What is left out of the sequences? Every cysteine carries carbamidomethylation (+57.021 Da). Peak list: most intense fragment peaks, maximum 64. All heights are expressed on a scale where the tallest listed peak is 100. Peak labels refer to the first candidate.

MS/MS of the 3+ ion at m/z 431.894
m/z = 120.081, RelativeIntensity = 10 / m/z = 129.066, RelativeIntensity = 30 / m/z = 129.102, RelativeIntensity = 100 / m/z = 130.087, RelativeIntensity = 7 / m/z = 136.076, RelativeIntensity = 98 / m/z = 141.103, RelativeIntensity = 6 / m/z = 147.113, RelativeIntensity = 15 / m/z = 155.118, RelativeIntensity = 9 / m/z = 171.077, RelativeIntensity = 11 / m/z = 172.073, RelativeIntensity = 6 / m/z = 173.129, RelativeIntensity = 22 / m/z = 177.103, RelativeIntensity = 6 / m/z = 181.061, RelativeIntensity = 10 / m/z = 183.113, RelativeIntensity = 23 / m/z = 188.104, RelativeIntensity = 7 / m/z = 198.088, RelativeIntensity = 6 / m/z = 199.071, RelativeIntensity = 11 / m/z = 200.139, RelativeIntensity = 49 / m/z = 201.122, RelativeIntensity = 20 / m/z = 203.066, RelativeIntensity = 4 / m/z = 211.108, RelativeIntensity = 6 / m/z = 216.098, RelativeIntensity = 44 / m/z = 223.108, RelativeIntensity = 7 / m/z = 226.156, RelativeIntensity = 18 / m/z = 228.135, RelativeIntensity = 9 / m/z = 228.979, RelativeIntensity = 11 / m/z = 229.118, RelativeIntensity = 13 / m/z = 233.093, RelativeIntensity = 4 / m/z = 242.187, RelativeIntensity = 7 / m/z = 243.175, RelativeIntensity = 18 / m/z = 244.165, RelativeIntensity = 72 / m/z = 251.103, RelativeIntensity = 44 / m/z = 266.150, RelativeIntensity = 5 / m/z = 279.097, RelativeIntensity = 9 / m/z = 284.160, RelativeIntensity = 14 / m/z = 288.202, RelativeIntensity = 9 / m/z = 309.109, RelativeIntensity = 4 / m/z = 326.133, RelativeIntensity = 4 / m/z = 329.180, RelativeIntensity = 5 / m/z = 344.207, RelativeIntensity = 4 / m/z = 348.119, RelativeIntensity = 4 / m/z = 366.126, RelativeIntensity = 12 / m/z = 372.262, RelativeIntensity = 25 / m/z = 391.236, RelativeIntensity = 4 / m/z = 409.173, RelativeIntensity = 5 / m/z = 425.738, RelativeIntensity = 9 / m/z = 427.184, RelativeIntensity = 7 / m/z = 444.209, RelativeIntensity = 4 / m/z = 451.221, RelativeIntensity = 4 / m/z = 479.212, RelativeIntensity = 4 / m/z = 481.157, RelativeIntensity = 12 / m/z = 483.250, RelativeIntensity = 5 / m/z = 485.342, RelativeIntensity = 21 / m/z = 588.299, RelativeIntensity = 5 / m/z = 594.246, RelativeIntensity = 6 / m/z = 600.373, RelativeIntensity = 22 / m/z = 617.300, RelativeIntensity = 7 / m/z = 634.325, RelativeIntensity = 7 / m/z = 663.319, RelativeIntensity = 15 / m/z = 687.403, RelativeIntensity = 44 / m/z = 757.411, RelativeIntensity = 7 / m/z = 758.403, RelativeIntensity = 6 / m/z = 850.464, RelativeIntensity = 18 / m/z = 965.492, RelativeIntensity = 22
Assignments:
y1-18	129.102
y1-17	130.087
imm Y	136.076
y1	147.113
a2	188.104
b2-18	198.088
b2-17	199.071
NL-28 internal	200.139
LD-28 internal	201.122
SD internal	203.066
b2	216.098
YS-28 internal	223.108
y2-18	226.156
NL internal	228.135
LD internal	229.118
YS-18 internal	233.093
IK internal	242.187
y4^2+	243.175
y2	244.165
YS internal	251.103
DY internal	279.097
b3	329.180
y6^2+	344.207
DYS-18 internal	348.119
DYS internal	366.126
y3	372.262
y7^2+	425.738
b4-17	427.184
b4	444.209
LDYS internal	479.212
DYSD internal	481.157
y8^2+	483.250
y4	485.342
y10-17^2+	588.299
y5	600.373
y6	687.403
y7	850.464
y8	965.492
Peptide call: TNLDYSDIKPK
ID confidence: near certain, 99%
Modified residues: none
Chemical formula: C57H92N14O20
Calculated mass: 1292.6612 Da
Share of listed intensity explained: 76%
Backbone bonds with an ion: 9 of 10

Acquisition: Recorded for this sample: organism: Metallosphaera javensis; material: whole cells; treatment: none (host monoculture). Protease for the digest: trypsin. The measurements used Orbitrap Exploris 480 as the mass spectrometer and HCD for fragmentation.